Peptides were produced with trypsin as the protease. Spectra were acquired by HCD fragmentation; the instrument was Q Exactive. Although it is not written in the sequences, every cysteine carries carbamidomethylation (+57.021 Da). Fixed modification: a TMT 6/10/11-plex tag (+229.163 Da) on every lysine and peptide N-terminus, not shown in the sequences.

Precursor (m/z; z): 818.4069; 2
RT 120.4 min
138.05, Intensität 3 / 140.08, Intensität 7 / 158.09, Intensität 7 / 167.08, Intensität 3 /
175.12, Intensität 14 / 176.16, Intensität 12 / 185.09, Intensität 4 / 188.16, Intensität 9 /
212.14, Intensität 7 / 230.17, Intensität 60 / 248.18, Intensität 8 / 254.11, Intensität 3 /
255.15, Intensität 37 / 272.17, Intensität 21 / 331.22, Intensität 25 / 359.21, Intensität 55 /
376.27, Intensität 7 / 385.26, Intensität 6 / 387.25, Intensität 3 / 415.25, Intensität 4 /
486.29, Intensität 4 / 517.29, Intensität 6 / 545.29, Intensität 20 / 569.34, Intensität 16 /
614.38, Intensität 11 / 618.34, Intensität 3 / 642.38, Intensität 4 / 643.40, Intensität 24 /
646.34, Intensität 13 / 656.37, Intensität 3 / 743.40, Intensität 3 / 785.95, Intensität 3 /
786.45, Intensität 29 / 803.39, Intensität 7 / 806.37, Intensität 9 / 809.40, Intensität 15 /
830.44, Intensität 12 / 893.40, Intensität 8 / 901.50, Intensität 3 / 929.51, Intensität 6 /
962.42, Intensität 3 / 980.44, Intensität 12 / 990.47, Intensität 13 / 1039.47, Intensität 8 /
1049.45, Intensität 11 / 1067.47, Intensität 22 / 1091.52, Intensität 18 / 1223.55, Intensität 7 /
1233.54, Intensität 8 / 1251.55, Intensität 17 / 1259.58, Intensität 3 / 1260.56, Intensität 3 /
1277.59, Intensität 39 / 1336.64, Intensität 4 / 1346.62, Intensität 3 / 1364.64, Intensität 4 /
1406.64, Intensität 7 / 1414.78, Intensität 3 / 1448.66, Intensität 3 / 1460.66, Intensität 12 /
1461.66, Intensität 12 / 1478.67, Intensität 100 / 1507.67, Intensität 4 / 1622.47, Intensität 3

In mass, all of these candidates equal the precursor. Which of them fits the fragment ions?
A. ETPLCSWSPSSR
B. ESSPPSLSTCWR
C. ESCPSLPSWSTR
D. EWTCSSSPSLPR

Option D, EWTCSSSPSLPR. Ion types: b and y; matched: 6 for A, 4 for B, 4 for C and 19 for D.

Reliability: high, 99%
Interpreted peaks: 158.09 [y1-NH3], 167.08 [int(SP-H2O)], 175.12 [y1], 185.09 [int(SP)], 230.17 [cleaved tag], 255.15 [y2-NH3], 272.17 [y2], 331.22 [a1], 359.21 [b1], 385.26 [y3], 517.29 [a2], 545.29 [b2], 569.34 [y5], 618.34 [a3], 646.34 [b3], 656.37 [y6], 743.40 [y7], 806.37 [b4], 809.40 [prec-H2O++], 830.44 [y8], 893.40 [b5], 962.42 [b6-H2O], 980.44 [b6], 990.47 [y9], 1039.47 [a7], 1049.45 [b7-H2O], 1067.47 [b7], 1091.52 [y10], 1223.55 [a9], 1233.54 [b9-H2O], 1251.55 [b9], 1259.58 [y11-H2O], 1260.56 [y11-NH3], 1277.59 [y11], 1336.64 [a10], 1346.62 [b10-H2O], 1364.64 [b10]